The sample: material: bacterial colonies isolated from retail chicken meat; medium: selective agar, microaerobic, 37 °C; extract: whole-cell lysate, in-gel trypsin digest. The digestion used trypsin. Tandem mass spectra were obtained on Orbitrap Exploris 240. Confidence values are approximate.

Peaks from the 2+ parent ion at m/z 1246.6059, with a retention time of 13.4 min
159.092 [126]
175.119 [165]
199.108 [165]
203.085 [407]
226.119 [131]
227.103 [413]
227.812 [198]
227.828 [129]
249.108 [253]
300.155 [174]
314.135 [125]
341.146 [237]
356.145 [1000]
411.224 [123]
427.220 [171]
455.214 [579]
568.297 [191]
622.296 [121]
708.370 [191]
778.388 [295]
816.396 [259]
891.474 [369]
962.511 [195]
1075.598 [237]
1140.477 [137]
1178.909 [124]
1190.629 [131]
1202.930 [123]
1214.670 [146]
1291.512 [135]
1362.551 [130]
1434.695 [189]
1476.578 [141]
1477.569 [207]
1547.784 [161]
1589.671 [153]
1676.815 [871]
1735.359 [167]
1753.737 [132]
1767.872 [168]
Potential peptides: {"KGWSYGVIALDEDLEPEEVLTE": 0.90}
PTMs: none | Calculated monoisotopic mass: 2491.2006 Da | Intensity explained: 55% | Bond coverage: 10 of 21 | Observed mass: 2491.197 Da | Order not fixed by the main ion series: K1-Y5, G6-V7, E12-D13, P16-L20, T21-E22
Fragment matches: 159.092 [imm(W)]; 249.108 [y2]; 300.155 [int. ALD]; 356.145 [int. EPE]; 455.214 [int. DLEP]; 568.297 [int. PEEVL]; 622.296 [b5]; 778.388 [b7]; 816.396 [y7]; 891.474 [b8]; 962.511 [b9]; 1075.598 [b10]; 1190.629 [b11]; 1434.695 [b13]; 1547.784 [b14]; 1676.815 [b15]